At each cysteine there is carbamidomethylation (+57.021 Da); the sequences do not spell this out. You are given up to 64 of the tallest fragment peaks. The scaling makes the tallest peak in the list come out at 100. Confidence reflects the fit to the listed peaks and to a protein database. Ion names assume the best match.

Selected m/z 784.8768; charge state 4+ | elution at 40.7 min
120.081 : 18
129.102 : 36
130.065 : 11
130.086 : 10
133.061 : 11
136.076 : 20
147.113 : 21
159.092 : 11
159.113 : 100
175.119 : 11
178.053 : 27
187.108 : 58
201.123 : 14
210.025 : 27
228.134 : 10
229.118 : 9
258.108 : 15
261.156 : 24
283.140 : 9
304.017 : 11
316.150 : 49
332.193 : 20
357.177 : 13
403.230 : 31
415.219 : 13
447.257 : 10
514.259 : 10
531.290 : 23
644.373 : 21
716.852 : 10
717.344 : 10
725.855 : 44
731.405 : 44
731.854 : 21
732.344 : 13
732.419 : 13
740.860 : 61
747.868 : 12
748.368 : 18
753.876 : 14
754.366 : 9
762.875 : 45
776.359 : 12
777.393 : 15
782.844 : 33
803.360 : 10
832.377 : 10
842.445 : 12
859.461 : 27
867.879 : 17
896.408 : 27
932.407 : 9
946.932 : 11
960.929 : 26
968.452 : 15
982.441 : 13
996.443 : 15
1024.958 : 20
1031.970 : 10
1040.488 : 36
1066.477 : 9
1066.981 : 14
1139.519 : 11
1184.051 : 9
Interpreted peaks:
- y1 +K, 147.113
- y2 +N, 261.156
- y3 +A, 332.193
- y4 +A, 403.230
- y5 +Q, 531.290
- y6 +L, 644.373
- y7 +S, 731.405
- y8 +Q, 859.461
- y20++, 1040.488
- b2 +SV, 187.108
- b3 +E, 316.150
- b4 +V, 415.219
- y1-H2O, 129.102
- y1-NH3, 130.086
- y5-NH3, 514.259
- y20-NH3++, 1031.970
- b7-NH3, 754.366
- a2, 159.113
- internal-SL, 201.123
- internal-VQ, 228.134
- internal-VE, 229.118
- internal-QE, 258.108
- internal-EVQ, 357.177
Top candidate: SVEVQEVGTQGSPVEVQEAGTQQSLQAANK + a potassium ion in place of a proton (+37.956 Da) (site open) - low, 40%
Observed mass: 3135.478 Da

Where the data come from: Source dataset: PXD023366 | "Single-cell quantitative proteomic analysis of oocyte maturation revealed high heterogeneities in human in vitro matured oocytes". Sample organism: Homo sapiens. The sample: material: oocyte (single cell); time: metaphase II; treatment: in vitro maturation. Peptides were generated by digestion with trypsin. Instrument: Q Exactive HF (fragmentation by HCD).